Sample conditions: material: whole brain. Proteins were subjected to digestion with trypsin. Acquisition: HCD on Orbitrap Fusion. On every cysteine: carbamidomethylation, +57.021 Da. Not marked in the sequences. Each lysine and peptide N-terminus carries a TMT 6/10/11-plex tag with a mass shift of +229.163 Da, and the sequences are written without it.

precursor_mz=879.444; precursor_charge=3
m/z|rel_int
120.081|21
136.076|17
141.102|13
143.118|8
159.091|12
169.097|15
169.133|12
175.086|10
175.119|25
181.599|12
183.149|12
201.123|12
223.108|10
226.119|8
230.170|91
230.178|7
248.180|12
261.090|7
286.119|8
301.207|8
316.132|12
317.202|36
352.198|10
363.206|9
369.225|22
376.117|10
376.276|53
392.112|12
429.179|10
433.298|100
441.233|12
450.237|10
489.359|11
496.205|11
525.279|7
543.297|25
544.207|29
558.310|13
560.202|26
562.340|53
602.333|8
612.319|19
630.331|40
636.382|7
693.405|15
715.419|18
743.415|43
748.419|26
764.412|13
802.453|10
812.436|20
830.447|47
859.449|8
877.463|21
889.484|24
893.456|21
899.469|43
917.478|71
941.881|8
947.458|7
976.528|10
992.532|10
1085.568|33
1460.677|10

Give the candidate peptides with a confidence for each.
SPESLSSPAM[Oxidation]EDLAVEWEGK
Match probability: 99%

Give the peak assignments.
  141.10 int PA-28
  159.09 W immonium
  169.10 int PA
  201.12 int SL
  230.17 tag ion
  316.13 int EW
  317.20 b1
  376.28 y1
  392.11 int M[Oxidation]ED
  433.30 y2
  543.30 b3
  560.20 int PAM[Oxidation]ED
  562.34 y3
  602.33 a4
  612.32 b4-18
  630.33 b4
  715.42 a5
  743.42 b5
  748.42 y4
  802.45 a6
  812.44 b6-18
  830.45 b6
  859.45 y5-18
  877.46 y5
  889.48 a7
  899.47 b7-18
  917.48 b7
  947.46 y15^2
  976.53 y6
  1085.57 b9